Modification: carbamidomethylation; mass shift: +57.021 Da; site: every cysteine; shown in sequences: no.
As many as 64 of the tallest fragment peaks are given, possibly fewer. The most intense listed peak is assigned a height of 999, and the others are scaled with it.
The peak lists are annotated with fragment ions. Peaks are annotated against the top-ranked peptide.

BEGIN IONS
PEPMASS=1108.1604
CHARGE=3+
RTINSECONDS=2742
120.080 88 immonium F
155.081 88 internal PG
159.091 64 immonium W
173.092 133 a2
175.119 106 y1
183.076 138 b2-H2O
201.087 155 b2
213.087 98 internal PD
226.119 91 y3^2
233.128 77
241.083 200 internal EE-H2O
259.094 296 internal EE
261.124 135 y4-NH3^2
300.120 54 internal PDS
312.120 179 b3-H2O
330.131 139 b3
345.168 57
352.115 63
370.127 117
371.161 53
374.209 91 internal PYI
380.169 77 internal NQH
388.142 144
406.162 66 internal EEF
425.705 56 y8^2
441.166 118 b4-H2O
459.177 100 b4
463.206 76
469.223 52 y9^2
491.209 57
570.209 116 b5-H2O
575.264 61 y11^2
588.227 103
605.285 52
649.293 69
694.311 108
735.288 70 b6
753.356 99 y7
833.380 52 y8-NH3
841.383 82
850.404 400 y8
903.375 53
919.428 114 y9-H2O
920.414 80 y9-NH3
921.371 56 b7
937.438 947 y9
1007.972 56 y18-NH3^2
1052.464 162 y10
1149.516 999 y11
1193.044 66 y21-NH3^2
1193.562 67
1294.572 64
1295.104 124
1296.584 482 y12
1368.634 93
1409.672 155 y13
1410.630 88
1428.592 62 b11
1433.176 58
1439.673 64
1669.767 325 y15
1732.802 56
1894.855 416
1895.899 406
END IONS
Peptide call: EAEEEFWQNQHPQPYIFPDSPGGTSFER - 0.99
PTMs: none
Precursor error: -1.4 ppm
Matched intensity: 73%
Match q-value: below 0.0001
Organism: Mus musculus
Observed mass: 3321.459 Da

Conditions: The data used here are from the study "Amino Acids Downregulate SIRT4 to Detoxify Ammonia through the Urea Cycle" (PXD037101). In terms of species, the sample is from Mus musculus. The study asks how amino acids regulate ammonia removal and shows that SIRT4 removes lysine carbamylation from ornithine transcarbamylase (OTC K307) to inactivate it. These two runs are carbamyl-lysine-enriched peptide analyses of mouse liver, used to screen for carbamylated proteins. Sample conditions: material: liver; extract: carbamyl-lysine peptide immunoenrichment. Digest: trypsin. Spectra were acquired by HCD fragmentation; the instrument was Orbitrap Fusion Lumos.